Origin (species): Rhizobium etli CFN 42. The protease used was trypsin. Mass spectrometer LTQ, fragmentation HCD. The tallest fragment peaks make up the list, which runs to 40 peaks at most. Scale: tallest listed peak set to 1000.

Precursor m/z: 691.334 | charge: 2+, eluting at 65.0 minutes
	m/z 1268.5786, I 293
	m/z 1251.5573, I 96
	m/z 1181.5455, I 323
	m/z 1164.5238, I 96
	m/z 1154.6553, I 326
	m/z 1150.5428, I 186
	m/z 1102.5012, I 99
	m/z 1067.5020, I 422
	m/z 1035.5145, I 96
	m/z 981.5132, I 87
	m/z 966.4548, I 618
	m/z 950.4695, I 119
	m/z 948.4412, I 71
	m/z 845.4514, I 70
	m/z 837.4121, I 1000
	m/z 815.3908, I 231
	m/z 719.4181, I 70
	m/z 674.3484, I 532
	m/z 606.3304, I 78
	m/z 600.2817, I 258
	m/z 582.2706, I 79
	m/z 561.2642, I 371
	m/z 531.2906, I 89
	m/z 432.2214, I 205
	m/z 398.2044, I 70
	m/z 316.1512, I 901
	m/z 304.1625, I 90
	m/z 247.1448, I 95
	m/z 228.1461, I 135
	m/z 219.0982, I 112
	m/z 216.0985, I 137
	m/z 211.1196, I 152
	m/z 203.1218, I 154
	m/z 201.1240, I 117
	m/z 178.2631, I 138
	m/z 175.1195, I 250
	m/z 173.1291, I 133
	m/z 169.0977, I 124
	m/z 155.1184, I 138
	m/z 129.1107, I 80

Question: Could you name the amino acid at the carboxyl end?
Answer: Residue: arginine (R).

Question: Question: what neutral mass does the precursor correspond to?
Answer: Result 1380.653 Da; calc: (m/z − 1.00728) × 2.

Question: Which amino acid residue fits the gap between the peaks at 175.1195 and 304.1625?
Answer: Taking the difference yields 129.0430, in agreement with glutamate (E), residue mass 129.0426.

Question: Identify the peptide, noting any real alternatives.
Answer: LSNTEYLEQER
Certainty: 99%
Competing matches: nothing close

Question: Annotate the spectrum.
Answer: 175.1195 (y1+); 304.1625 (y2+); 432.2214 (y3+); 561.2642 (y4+); 674.3484 (y5+); 837.4121 (y6+); 966.4548 (y7+); 1067.5020 (y8+); 1181.5455 (y9+); 1268.5786 (y10+); 201.1240 (b2+); 948.4412 (y7-H2O+); 1164.5238 (y9-NH3+); 582.2706 (y9-H2O++); 1251.5573 (y10-NH3+); 398.2044 (b4-H2O+); 173.1291 (a2+); 216.0985 (internal NT)

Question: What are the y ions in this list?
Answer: y1, y2, y3, y4, y5, y6, y7, y8, y9 and y10.